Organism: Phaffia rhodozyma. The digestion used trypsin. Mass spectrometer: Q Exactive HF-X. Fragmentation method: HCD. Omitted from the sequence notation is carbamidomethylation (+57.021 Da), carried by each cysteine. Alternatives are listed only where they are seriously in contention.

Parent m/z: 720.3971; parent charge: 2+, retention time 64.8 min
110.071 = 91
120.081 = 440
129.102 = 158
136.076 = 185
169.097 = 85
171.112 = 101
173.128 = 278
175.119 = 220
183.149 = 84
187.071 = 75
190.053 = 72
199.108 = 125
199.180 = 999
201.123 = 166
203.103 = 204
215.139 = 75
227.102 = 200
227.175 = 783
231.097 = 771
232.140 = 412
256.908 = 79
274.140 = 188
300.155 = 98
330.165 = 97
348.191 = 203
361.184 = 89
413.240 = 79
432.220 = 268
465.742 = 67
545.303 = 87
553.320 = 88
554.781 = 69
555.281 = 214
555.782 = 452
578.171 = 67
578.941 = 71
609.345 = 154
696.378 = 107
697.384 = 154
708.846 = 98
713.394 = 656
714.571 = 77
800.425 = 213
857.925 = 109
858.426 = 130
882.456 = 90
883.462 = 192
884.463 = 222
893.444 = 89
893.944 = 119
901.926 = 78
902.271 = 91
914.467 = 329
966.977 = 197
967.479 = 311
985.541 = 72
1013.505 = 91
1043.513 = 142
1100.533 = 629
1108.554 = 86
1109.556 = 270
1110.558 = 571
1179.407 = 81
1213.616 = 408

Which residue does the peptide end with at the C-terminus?
Arginine (R)

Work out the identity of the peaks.
175.119 y1 +R
232.140 y2 +G
361.184 y3 +E
432.220 y4 +A
545.303 y5 +I
713.394 y7 +PA
800.425 y8 +S
914.467 y9 +N
1043.513 y10 +E
1100.533 y11 +G
1213.616 y12 +L
227.175 b2 +LI
348.191 y7-H2O²⁺
199.180 a2
169.097 internal-PA
171.112 internal-LG
187.071 internal-GE
300.155 internal-LGE
413.240 internal-ILGE

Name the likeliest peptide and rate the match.
1. LILGENSPAIAEGR (confidence 99%)

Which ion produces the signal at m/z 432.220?
For m/z 432.220, the assignment is y4: the last 4 residues (AEGR), charge 1+.

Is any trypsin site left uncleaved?
There are none.

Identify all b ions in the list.
b2.

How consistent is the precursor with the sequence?
From the calculated m/z, 720.3963, an error of +1.1 ppm follows.